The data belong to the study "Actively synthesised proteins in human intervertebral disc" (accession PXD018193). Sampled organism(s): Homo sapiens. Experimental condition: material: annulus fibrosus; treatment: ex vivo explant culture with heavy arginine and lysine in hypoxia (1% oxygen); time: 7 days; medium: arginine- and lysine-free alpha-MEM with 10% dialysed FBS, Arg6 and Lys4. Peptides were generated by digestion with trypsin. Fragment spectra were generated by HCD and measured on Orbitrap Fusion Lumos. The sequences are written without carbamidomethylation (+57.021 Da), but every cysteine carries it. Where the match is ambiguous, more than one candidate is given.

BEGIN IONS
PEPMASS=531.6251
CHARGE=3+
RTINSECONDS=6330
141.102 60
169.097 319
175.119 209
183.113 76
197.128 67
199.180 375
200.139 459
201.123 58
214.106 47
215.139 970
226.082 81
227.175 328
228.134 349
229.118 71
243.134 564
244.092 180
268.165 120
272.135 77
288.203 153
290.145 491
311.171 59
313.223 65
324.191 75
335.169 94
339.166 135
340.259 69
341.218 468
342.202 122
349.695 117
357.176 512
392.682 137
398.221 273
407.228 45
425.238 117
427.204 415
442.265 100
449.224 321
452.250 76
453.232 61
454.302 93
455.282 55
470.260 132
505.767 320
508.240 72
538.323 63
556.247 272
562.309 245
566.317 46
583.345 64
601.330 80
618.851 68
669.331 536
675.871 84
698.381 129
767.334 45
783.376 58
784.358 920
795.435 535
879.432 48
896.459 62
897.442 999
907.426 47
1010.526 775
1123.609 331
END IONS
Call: LENLLLLDLQ[Deamidated]HN[Deamidated]R (99%)
Modifications: deamidation on Q10 and deamidation on N12
Chemical formula: C70H117N19O23
Precursor mass error: -2.2 ppm
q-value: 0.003
From protein: Prolargin (PRELP, P51888)
Taxon: Homo sapiens
Neutral mass: 1591.853 Da
Order not fixed by the main ion series: L1-E2
Fragment assignments:
m/z 897.442: y7
m/z 215.139: a2
m/z 784.358: y6
m/z 1010.526: y8
m/z 243.134: b2
m/z 669.331: y5
m/z 357.176: b3
m/z 290.145: y2
m/z 341.218: int. NLL
m/z 200.139: int. NL-CO
m/z 427.204: y3
m/z 199.180: int. LL-CO
m/z 228.134: int. NL
m/z 1123.609: y9
m/z 227.175: int. LL
m/z 449.224: y7²⁺
m/z 505.767: y8²⁺
m/z 556.247: y4
m/z 562.309: y9²⁺
m/z 175.119: y1
m/z 244.092: int. EN
m/z 392.682: y6²⁺
m/z 339.166: b3-H2O
m/z 470.260: b4
m/z 342.202: int. LLD
m/z 442.265: a4
m/z 335.169: y5²⁺
m/z 454.302: int. NLLL
m/z 675.871: y11²⁺
m/z 226.082: int. EN-H2O
m/z 272.135: y2-H2O
m/z 452.250: b4-H2O
m/z 229.118: int. LD
m/z 340.259: int. LLL
m/z 618.851: y10²⁺
m/z 583.345: b5
m/z 453.232: b4-NH3
m/z 201.123: int. LD-CO
m/z 455.282: int. LLLD
m/z 879.432: y7-H2O
m/z 214.106: y3²⁺
m/z 566.317: b5-NH3
m/z 767.334: y6-NH3